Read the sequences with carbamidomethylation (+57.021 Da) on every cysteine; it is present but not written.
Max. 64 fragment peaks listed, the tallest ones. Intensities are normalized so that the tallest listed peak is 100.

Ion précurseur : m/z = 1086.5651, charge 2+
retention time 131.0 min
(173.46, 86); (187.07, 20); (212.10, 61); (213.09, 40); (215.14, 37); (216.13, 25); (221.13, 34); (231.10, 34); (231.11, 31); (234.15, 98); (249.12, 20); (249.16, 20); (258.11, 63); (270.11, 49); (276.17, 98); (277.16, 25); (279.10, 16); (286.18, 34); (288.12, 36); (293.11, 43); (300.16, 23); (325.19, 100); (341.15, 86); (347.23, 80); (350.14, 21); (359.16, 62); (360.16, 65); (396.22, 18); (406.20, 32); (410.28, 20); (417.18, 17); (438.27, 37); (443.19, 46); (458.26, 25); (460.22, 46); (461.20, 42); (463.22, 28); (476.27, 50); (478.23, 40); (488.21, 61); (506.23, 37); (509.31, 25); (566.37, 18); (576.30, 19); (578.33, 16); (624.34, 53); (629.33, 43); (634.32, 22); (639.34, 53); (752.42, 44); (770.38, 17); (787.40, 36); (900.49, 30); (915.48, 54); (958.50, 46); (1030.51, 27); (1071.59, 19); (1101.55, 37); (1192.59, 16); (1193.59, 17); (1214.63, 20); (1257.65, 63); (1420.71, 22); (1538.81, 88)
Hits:
* AGETFKPNLIADYLYELSK, 99%
Modifications: none
Calculated monoisotopic mass: 2171.1150 Da
Precursor error: +0.3 ppm
Cleavages seen: 13 of 18
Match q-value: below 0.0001
From protein: Arginine--tRNA ligase (argS, Q8RG14)
Residues: 503-521
Species: Fusobacterium nucleatum
Measured neutral mass: 2171.116 Da
Order not shown by the fragments: A1-E3, P7-L9, S18-K19
Peak assignments:
- GE internal, 187.07
- PN internal, 212.10
- ET-H2O internal, 213.09
- y2-H2O+, 216.13
- TF-CO internal, 221.13
- ET internal, 231.10
- TF-H2O internal, 231.11
- y2+, 234.15
- TF internal, 249.12
- YL-CO internal, 249.16
- b3+, 258.11
- GET-H2O internal, 270.11
- FK internal, 276.17
- YL internal, 277.16
- DY internal, 279.10
- GET internal, 288.12
- YE internal, 293.11
- IAD internal, 300.16
- PNL internal, 325.19
- b4-H2O+, 341.15
- y3+, 347.23
- ADY internal, 350.14
- b4+, 359.16
- LYE internal, 406.20
- PNLI internal, 438.27
- y4-H2O+, 458.26
- IADY internal, 463.22
- y4+, 476.27
- a5+, 478.23
- b5-H2O+, 488.21
- b5+, 506.23
- PNLIA internal, 509.31
- PNLIAD internal, 624.34
- b12++, 629.33
- b6+, 634.32
- y5+, 639.34
- y6+, 752.42
- y7+, 915.48
- b9+, 958.50
- y8+, 1030.51
- b10+, 1071.59
- y9+, 1101.55
- y10+, 1214.63
- b12+, 1257.65
- b13+, 1420.71
- y13+, 1538.81

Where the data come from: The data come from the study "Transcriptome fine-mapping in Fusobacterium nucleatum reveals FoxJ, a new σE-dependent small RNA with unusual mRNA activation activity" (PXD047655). The material is from Fusobacterium nucleatum subsp. nucleatum ATCC 23726. Recorded for this sample: strain: ATCC 23726; material: cells; genome: NZ_CP028109.1. Proteins were proteolysed with trypsin. Instrument: Orbitrap Fusion, HCD.